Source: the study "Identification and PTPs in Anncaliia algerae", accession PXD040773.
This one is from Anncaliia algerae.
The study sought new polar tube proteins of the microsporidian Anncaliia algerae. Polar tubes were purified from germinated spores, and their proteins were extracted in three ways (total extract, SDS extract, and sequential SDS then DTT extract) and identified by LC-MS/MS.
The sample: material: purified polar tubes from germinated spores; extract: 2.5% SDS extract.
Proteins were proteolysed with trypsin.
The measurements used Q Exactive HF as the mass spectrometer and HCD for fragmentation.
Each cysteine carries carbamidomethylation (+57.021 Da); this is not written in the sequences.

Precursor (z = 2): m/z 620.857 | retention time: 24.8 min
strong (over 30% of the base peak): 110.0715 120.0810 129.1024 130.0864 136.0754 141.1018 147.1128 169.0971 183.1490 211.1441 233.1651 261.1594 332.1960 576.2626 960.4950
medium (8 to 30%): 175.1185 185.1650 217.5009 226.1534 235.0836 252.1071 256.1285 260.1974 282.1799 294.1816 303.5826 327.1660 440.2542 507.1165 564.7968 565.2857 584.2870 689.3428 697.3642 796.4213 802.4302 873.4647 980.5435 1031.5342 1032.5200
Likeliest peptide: FIAIVLENHGK
Est. probability: 99%
Could also be: none
Modified residues: none | Elemental formula: C58H93N15O15 | Share of listed intensity explained: 45% | Bond coverage: 6 of 10 | Protein's organism: Anncaliia algerae | Residues whose order the peaks leave open: F1-I2, E7-G10
Fragment assignments: 110.0715 is imm. H, 120.0810 is imm. F, 129.1024 is y1-H2O, 130.0864 is y1-NH3, 147.1128 is y1, 233.1651 is a2, 261.1594 is b2, 332.1960 is b3, 584.2870 is y5, 697.3642 is y6, 796.4213 is y7, 980.5435 is y9